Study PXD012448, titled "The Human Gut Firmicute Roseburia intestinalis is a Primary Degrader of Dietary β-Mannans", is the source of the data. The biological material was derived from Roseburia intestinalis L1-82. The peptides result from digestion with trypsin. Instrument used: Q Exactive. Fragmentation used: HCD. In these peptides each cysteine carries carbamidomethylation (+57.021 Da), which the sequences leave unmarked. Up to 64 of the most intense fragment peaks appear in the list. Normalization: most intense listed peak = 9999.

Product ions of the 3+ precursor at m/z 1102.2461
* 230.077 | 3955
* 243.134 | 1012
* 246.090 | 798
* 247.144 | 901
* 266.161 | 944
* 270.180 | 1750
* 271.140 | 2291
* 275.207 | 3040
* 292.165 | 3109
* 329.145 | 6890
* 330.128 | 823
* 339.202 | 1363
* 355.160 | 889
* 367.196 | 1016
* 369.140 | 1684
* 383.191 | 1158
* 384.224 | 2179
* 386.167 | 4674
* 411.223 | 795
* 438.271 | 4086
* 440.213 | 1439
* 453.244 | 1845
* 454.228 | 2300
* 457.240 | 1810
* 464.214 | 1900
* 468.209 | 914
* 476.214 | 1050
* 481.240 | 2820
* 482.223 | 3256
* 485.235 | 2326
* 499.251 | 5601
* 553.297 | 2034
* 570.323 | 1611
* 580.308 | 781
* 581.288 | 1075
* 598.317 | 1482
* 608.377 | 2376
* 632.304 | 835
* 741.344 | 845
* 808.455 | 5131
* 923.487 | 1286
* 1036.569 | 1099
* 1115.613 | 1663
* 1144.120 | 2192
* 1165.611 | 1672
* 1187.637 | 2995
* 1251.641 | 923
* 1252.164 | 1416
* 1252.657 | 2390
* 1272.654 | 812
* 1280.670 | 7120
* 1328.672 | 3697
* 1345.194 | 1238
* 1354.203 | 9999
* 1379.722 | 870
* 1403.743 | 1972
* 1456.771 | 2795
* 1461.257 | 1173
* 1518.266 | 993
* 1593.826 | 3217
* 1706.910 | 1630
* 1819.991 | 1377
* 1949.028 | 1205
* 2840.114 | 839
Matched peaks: 230.077 internal-ND, 243.134 internal-LE, 247.144 internal-VF, 266.161 internal-HK, 270.180 b3, 271.140 internal-GVN, 275.207 y2, 292.165 internal-KY, 329.145 internal-VND, 339.202 internal-GPAL, 367.196 b4-NH3, 384.224 b4, 386.167 internal-GVND, 411.223 internal-PALE, 438.271 y3, 453.244 y8-H2O²⁺, 476.214 internal-NDVF, 481.240 b5-H2O, 482.223 b5-NH3, 499.251 b5, 570.323 a6, 580.308 b6-H2O, 581.288 b6-NH3, 598.317 b6, 608.377 y5, 808.455 y7, 923.487 y8, 1036.569 y9, 1115.613 y19²⁺, 1144.120 y20²⁺, 1165.611 y10, 1187.637 y21²⁺, 1252.164 y22²⁺, 1252.657 y22²⁺ 13C, 1280.670 y23²⁺, 1328.672 y11, 1345.194 y24-H2O²⁺, 1354.203 y24²⁺, 1403.743 y25²⁺, 1456.771 y12, 1461.257 y26²⁺, 1518.266 y27²⁺, 1593.826 y13, 1706.910 y14, 1819.991 y15, 1949.028 y16
Top hit: IGVNDVFGESGPALELLHKYELDAEGIYKK
ID confidence: near certain
Mods: none; Elemental formula: C151H234N36O47; Monoisotopic mass: 3303.7027 Da; Error: +4.2 ppm; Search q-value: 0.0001; Source protein: 1-deoxy-D-xylulose-5-phosphate synthase (dxs_1, C7GFA2); Residues: 278-307; Taxon: Roseburia intestinalis